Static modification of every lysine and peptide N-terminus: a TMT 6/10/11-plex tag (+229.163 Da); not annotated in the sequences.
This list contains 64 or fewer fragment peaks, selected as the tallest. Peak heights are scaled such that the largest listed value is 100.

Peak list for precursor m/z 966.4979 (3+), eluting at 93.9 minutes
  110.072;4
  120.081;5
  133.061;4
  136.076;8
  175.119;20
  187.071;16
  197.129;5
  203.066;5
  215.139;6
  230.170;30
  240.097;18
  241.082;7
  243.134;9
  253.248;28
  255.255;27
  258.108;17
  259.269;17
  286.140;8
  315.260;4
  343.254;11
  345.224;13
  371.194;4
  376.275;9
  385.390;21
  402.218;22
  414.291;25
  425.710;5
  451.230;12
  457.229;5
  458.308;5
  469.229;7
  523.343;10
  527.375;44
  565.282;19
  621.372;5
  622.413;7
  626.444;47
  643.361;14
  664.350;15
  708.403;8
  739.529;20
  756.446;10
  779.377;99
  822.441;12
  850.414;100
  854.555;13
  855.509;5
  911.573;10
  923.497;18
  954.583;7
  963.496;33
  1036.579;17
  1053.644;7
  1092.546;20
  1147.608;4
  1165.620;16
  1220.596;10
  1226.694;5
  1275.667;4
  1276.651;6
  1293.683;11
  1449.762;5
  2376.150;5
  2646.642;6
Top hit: GDYVDAIEQLDGVQELTNSYLGIR (confident, 99%)
Elemental formula: C124[13C]4H202N31[15N]O44 | Mass error: +2.1 ppm | Explained intensity: 59% | Taxon: Pisum sativum | Observed mass: 2896.472 Da | Residues the ladder does not order: G1-D2, L10-D11, G12-V13, G22-I23
Assignments: {"immonium Y": 136.076, "y1": 175.119, "internal-DA": 187.071, "internal-LT-H2O": 197.129, "internal-LT": 215.139, "tag ion": 230.170, "internal-EQ-H2O": 240.097, "internal-IE": 243.134, "internal-EQ": 258.108, "internal-VDA": 286.140, "y3": 345.224, "internal-IEQ": 371.194, "b2": 402.218, "y4": 458.308, "b3": 565.282, "y5": 621.372, "b4": 664.350, "y6": 708.403, "b5": 779.377, "y7": 822.441, "b6": 850.414, "y8": 923.497, "b7": 963.496, "y9": 1036.579, "b8": 1092.546, "y10-H2O": 1147.608, "y10": 1165.620, "b9": 1220.596, "y11-H2O": 1275.667, "y11-NH3": 1276.651, "y11": 1293.683, "y13": 1449.762}

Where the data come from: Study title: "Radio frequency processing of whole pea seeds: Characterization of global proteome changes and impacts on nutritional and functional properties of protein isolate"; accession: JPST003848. Sample origin: Lathyrus oleraceus subsp. oleraceus. Sample conditions: material: seed protein isolate. Cleaved with trypsin. Acquisition was done on Q Exactive.